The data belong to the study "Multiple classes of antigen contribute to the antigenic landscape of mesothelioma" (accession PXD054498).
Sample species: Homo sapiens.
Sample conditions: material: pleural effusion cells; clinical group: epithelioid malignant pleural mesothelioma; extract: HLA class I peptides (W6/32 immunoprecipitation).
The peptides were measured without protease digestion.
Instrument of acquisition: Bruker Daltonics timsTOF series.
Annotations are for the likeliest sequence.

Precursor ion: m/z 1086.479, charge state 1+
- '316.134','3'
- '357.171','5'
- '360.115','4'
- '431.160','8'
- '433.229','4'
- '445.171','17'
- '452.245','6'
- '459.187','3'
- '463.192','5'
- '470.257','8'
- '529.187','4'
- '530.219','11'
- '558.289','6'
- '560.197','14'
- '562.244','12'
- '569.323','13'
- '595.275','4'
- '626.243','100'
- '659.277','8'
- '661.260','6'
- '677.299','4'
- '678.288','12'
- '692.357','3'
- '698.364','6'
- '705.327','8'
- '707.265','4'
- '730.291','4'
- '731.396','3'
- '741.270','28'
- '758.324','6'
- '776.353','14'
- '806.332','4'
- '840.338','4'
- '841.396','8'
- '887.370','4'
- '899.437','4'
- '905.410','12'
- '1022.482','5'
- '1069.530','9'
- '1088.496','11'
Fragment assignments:
mz,ion
626.243,y5
741.270,y6
445.171,internal PM[Oxidation]AE
776.353,b7
905.410,b8
562.244,y5-CH4SO
431.160,internal DPM[Oxidation]A
705.327,b6
841.396,b8-CH4SO
558.289,b5
1022.482,prec-CH4SO
529.187,y4
360.115,internal DPM[Oxidation]
840.338,y7
887.370,b8-H2O
459.187,internal VDPM[Oxidation]
316.134,internal PM[Oxidation]A
Best candidate: FVVDPM[Oxidation]AEY
ID confidence: almost certain
PTMs: oxidation on M6
Cleavages seen: 7 of 8
Observed mass: 1085.472 Da
Residues whose order the peaks leave open: F1-V2